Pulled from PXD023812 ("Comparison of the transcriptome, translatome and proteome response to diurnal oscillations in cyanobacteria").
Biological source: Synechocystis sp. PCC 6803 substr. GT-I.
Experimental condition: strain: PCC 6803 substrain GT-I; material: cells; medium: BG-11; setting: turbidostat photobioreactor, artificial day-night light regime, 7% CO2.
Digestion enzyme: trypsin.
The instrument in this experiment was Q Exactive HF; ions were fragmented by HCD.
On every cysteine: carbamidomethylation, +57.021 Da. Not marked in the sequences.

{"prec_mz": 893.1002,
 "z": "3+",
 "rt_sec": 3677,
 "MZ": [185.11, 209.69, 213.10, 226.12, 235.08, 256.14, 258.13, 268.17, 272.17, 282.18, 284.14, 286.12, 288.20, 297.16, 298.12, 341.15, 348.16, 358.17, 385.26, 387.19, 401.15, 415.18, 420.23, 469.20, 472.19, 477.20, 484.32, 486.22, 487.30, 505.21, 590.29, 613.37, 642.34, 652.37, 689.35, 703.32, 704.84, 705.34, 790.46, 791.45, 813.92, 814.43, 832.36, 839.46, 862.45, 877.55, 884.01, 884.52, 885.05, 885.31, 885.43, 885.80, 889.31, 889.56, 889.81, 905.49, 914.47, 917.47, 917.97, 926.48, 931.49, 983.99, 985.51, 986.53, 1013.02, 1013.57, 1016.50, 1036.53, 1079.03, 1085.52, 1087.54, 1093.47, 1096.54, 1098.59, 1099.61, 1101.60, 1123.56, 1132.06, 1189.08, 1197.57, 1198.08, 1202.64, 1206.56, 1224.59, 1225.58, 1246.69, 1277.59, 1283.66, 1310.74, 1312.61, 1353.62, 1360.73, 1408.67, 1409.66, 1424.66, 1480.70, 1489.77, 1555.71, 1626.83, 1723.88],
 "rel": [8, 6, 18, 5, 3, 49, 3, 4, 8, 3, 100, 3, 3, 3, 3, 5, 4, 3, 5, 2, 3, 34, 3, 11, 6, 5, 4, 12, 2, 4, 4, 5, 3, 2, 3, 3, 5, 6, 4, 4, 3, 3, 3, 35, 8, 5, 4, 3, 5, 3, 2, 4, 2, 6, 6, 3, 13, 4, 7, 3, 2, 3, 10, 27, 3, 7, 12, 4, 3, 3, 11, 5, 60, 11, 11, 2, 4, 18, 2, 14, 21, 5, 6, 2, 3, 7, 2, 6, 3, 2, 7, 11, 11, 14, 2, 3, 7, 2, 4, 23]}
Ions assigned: y2 +PR (272.17); y3 +L (385.26); y4 +V (484.32); y5 +E (613.37); y7 +PE (839.46); y7++ (420.23); y8 +F (986.53); y9 +I (1099.61); y10 +F (1246.69); y11 +N (1360.73); y12 +E (1489.77); y13 +H (1626.83); y13++ (813.92); y14 +P (1723.88); y14++ (862.45); y15++ +Q (926.48); y16++ +D (983.99); y18++ +PQ (1096.54); y19++ +A (1132.06); b2 +(+26.02)-AW (284.14); b3 +M (415.18); b4 +A (486.22); y15-H2O++ (917.47); y15-NH3++ (917.97); y18-H2O++ (1087.54); y19-NH3++ (1123.56); y20-NH3++ (1189.08); a2 (256.14); a3 (387.19); int. PQ (226.12); int. APQ (297.16); int. PQD (341.15); int. PQDQ (469.20); int. PQDQPH (703.32)
Best match: (+26.02)-AWMAPQDQPHENFIFPEEVLPR (0.85)
Calculated mass: 2676.2795 Da
Error: -0.3 ppm
Share of listed intensity explained: 60%
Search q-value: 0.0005
Protein match: Photosystem II D2 protein (psbD, P09192)
Precursor neutral mass: 2676.279 Da
Stretches of unproven order: A1-W2, P5-Q6, P16-E17, P21-R22